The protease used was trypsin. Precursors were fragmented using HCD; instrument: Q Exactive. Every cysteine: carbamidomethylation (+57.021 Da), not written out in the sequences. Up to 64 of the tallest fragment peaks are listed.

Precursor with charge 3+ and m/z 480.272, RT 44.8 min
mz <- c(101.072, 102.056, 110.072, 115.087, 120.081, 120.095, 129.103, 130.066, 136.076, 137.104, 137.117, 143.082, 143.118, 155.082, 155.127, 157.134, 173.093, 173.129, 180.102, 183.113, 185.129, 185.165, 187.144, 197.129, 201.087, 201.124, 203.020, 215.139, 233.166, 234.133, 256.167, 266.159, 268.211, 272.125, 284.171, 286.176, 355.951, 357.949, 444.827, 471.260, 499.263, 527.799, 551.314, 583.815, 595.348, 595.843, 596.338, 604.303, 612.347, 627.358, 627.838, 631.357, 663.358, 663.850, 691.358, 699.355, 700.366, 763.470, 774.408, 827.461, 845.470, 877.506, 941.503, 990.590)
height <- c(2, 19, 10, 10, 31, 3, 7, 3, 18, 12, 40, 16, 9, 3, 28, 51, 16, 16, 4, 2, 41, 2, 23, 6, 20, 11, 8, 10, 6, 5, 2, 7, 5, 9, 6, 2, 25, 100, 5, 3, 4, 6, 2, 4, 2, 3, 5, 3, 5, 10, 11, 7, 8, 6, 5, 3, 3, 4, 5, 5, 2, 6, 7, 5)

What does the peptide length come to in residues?
It contains 12 residues.

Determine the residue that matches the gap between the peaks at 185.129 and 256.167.
The residue mass of alanine (A) is 71.037, which matches the gap of 71.038.

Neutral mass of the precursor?
1437.794 Da, the result of (m/z minus 1.00728) times 3.

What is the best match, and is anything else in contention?
  LAAELNK[Label:13C(6)15N(2)]FM[Oxidation]LEK[Label:13C(6)15N(2)] [99%]

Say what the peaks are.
[(102.056, "Imm-E"), (120.081, "Imm-F"), (137.117, "y1-H2O"), (155.127, "y1"), (157.134, "a2"), (185.129, "b2"), (256.167, "b3"), (266.159, "y2-H2O"), (272.125, "int(AAE)"), (284.171, "y2"), (471.260, "y7(2+)"), (527.799, "y8(2+)"), (583.815, "y9-NH3(2+)"), (595.843, "y10-CH4SO(2+)"), (612.347, "b6"), (627.358, "y5-CH4SO"), (627.838, "y10(2+)"), (631.357, "y11-CH4SO(2+)"), (663.358, "y11(2+)"), (691.358, "y5"), (763.470, "y6-CH4SO"), (827.461, "y6"), (877.506, "b8-H2O"), (941.503, "y7"), (990.590, "y8-CH4SO")]